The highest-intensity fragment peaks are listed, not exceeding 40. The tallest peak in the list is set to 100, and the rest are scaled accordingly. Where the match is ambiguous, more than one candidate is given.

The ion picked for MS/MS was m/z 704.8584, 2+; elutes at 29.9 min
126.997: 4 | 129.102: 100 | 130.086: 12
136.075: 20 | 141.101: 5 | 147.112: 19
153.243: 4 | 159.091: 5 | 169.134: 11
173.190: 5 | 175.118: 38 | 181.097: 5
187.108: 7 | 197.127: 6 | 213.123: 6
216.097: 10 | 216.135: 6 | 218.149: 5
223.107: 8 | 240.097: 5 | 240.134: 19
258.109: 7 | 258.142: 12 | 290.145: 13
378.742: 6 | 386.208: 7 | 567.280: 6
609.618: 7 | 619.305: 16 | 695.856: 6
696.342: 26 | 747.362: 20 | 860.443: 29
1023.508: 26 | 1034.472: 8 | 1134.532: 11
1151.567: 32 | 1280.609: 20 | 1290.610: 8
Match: KEQYLQSIEDR
Confidence: very high
PTMs: none; Theoretical neutral mass: 1407.6994 Da; Error: +2.0 ppm; Explained intensity: 56%; Bonds covered: 8 of 10; Observed mass: 1407.702 Da; Stretches of unproven order: S7-E9
Identified fragments: Y immonium at 136.075; y1 at 175.118; int. QS at 216.097; int. EQ-18 at 240.097; b2-18 at 240.134; int. EQ at 258.109; b2 at 258.142; y2 at 290.145; y9-18^2 at 567.280; y5 at 619.305; precursor-18^2 at 695.856; precursor-17^2 at 696.342; y6 at 747.362; y7 at 860.443; y8 at 1023.508; y9-17 at 1134.532; y9 at 1151.567; y10 at 1280.609

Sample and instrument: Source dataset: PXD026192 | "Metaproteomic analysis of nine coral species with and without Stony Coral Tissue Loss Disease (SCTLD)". The sample: organism: Dichocoenia stokesii; material: coral nubbin (tissue with skeleton). Proteolysis was carried out with trypsin. These spectra were measured on Orbitrap Fusion Lumos.